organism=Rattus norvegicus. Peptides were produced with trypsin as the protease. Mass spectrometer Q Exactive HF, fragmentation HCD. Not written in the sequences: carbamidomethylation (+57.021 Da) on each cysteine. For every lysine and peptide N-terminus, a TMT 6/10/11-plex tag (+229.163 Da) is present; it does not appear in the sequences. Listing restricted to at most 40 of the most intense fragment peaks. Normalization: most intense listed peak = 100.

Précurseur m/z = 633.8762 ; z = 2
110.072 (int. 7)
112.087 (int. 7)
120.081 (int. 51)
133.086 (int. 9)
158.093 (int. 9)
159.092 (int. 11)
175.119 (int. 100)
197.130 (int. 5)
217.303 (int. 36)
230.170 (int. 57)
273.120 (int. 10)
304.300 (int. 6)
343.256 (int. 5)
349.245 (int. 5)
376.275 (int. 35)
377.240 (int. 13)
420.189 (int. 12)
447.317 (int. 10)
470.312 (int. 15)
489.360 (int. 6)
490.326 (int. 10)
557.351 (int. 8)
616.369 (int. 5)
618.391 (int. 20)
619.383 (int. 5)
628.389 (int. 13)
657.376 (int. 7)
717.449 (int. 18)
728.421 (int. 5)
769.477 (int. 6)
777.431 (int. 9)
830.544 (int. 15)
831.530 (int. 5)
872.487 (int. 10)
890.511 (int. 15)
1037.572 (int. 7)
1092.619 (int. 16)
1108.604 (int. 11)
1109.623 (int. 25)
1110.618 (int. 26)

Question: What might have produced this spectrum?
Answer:
1. FLQVLFDR	high

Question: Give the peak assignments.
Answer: 112.087 -> imm R-17, 120.081 -> imm F, 158.093 -> y1-17, 175.119 -> y1, 230.170 -> tag ion, 273.120 -> y2-17, 349.245 -> a1, 377.240 -> b1, 420.189 -> y3-17, 490.326 -> b2, 618.391 -> b3, 717.449 -> b4, 777.431 -> y6, 830.544 -> b5, 872.487 -> y7-18, 890.511 -> y7, 1092.619 -> b7

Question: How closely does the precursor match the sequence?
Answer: The calculated m/z is 633.8740, so the error is +3.4 ppm.